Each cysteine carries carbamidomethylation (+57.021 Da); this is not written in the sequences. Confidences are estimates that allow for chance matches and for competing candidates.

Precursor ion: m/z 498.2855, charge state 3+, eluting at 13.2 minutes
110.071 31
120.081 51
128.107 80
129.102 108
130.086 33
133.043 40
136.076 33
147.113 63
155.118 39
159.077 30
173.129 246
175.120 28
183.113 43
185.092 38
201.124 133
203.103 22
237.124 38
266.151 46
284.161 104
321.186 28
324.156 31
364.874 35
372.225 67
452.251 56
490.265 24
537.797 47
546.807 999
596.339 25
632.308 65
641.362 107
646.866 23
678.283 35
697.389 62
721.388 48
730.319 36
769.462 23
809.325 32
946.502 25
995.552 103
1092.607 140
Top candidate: VTTVPPEKPATPQK
Certainty: 99%
Modifications: none | Theoretical neutral mass: 1491.8297 Da | Precursor mass error: +3.3 ppm | Explained intensity: 78% | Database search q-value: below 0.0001 | Protein's organism: Mus musculus | Order not fixed by the main ion series: P6-E7, P9-T11, P12-Q13
Annotation: 129.102 = y1-H2O, 130.086 = y1-NH3, 147.113 = y1, 173.129 = a2, 183.113 = b2-H2O, 185.092 = TT-H2O internal, 201.124 = b2, 203.103 = TT internal, 284.161 = b3-H2O, 321.186 = y6++, 324.156 = PPE internal, 372.225 = y3, 452.251 = PPEK internal, 537.797 = y10-H2O++, 546.807 = y10++, 596.339 = y11++, 641.362 = y6, 646.866 = y12++, 697.389 = y13++, 769.462 = y7, 995.552 = y9, 1092.607 = y10

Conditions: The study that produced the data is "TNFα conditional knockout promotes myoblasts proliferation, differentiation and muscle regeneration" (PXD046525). The biological material was derived from Mus musculus. Experimental condition: material: primary myoblasts; genotype: floxed control (Tnf flox); time: 2 days differentiation; extract: nuclear protein fraction. For digestion, trypsin was used. Mass spectrometer: Orbitrap Exploris 480. Fragmentation method: HCD.